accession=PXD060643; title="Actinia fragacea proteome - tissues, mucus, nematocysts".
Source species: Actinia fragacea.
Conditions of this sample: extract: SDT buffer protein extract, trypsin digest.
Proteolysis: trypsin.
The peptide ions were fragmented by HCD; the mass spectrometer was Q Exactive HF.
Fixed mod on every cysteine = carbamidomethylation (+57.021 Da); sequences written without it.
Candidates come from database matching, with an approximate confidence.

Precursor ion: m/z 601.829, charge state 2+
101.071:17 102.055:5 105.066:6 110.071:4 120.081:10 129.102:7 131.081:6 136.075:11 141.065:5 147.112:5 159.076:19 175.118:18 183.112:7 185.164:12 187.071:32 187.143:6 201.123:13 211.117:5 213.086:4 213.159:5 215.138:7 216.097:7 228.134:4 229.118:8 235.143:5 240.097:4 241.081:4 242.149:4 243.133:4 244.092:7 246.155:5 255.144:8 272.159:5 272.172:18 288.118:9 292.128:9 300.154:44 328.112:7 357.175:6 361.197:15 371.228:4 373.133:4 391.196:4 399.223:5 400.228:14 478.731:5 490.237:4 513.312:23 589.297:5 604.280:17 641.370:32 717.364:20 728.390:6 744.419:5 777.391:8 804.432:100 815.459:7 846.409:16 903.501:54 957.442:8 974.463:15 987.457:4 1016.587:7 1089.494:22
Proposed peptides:
- GEIVYQIQPR, confident, 99%
Elemental formula: C54H87N15O16
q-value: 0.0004
Protein: Neutral and basic amino acid transport protein rBAT-like (LOC116304662, A0A6P8ITS1)
Location: 84-93
Precursor neutral mass: 1201.643 Da
Residues whose order the peaks leave open: G1-E2
Fragment assignments:
175.118  y1
272.172  y2
400.228  y3
513.312  y4
641.370  y5
804.432  y6
903.501  y7
1016.587  y8
187.071  b2
300.154  b3
399.223  b4
255.144  y2-17
159.076  a2
272.159  a3
371.228  a4
185.164  IV-28 internal
213.159  IV internal
215.138  EI-28 internal
242.149  QI internal
243.133  EI internal
292.128  YQ internal
391.196  VYQ internal
101.071  imm(Q)
102.055  imm(E)
136.075  imm(Y)
Probably mixed in: IDQEINEWR [z=2] - b2 229.118, b3 357.175, y2 361.197, y3 490.237, y4 604.280, y5 717.364, y6 846.409, y7 974.463, y8 1089.494